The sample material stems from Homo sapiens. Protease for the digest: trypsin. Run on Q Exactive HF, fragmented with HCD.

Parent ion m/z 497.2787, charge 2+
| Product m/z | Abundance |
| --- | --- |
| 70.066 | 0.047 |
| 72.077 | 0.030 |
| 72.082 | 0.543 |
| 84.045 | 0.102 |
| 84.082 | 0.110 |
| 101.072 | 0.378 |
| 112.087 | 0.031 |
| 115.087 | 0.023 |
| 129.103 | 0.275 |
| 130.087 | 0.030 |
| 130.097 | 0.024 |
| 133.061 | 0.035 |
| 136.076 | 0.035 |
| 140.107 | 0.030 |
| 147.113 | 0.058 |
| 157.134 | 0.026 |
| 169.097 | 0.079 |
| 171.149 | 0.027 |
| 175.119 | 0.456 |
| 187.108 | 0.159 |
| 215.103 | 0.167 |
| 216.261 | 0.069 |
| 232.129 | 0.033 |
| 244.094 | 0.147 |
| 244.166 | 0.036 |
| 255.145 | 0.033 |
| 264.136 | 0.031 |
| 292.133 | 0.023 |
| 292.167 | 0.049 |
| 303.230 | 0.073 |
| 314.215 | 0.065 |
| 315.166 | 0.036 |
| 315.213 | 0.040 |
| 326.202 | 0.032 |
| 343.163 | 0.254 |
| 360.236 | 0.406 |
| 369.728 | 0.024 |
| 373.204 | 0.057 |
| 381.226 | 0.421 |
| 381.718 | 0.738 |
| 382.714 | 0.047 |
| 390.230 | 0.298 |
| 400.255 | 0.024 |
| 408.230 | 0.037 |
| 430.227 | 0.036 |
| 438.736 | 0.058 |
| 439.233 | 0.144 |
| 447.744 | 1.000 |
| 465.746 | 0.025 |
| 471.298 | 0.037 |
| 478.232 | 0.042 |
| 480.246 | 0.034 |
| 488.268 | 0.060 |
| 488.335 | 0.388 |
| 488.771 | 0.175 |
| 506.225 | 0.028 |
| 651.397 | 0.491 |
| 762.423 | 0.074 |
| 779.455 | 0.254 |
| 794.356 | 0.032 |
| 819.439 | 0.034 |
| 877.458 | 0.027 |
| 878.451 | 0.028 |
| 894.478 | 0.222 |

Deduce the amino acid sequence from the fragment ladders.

From precursor m/z 497.2787 and charge 2+, the neutral mass comes to 992.543 Da.

y-ion ladder, read starting at the C-terminus, from H2O plus a proton (19.018):
y1 175.119: +156.101 = R
y3 360.236: +185.117 = tentatively G + K, order unknown
y4 488.335: +128.099 = K
y5 651.397: +163.062 = Y
y6 779.455: +128.058 = Q
y7 894.478: +115.023 = D
From the last y ion to the intact peptide (MH+): 99.07 = V

Here is the b series, read from the N-terminus and starting from a proton (1.007):
b2 215.103: +214.096 = tentatively D + V, order unknown
b3 343.163: +128.060 = Q
b4 506.225: +163.062 = Y
b ion 819.439: +313.214 = residues not identified by this step
(MH+ - H2O) less the final b ion: 156.10 = R

From these steps alone: VDQYK[185.117 Da]R.

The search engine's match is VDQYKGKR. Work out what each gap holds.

- GK: calculated 185.116, observed 185.117
Peptide mass: 992.540 Da (calculated).

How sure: 0.99
Ion assignments: 175.119 [y1], 360.236 [y3], 488.335 [y4], 651.397 [y5], 326.202 [y5++], 779.455 [y6], 390.230 [y6++], 894.478 [y7], 447.744 [y7++], 215.103 [b2], 343.163 [b3], 506.225 [b4], 819.439 [b7], 762.423 [y6-NH3], 381.718 [y6-NH3++], 877.458 [y7-NH3], 438.736 [y7-H2O++], 439.233 [y7-NH3++], 187.108 [a2], 315.166 [a3], 478.232 [a4], 488.268 [precursor-H2O++], 244.094 [DQ internal], 264.136 [QY-CO internal], 292.133 [QY internal], 292.167 [YK internal], 72.082 [immonium V], 84.045 [immonium Q-NH3], 84.082 [immonium K-NH3], 101.072 [immonium Q], 112.087 [immonium R-NH3], 136.076 [immonium Y]